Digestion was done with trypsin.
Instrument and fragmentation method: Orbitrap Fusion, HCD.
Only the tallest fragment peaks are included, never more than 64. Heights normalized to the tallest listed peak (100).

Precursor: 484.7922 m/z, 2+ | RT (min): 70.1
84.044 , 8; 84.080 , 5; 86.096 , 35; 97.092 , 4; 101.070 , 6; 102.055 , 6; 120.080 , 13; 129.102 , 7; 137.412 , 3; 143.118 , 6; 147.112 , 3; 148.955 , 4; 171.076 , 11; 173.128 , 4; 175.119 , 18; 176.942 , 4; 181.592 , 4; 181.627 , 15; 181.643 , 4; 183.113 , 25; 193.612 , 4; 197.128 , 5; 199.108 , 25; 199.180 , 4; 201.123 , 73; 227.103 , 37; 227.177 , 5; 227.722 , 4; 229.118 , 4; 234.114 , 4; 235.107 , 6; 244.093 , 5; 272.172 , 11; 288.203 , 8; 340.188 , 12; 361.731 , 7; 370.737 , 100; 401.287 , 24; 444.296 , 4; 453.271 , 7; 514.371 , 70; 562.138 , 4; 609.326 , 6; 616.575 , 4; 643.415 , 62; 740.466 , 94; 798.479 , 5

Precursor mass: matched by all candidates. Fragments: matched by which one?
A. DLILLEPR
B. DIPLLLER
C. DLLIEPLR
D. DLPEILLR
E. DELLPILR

Answer: D

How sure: 99%
Fragment annotation:
175.119 → y1
288.203 → y2
401.287 → y3
514.371 → y4
643.415 → y5
740.466 → y6
370.737 → y6²⁺
229.118 → b2
361.731 → y6-H2O²⁺
201.123 → a2
199.108 → int. PE-CO
199.180 → int. IL-CO
227.103 → int. PE
227.177 → int. IL
340.188 → int. LPE
453.271 → int. LPEI
84.044 → imm E-H2O
86.096 → imm L/I
102.055 → imm E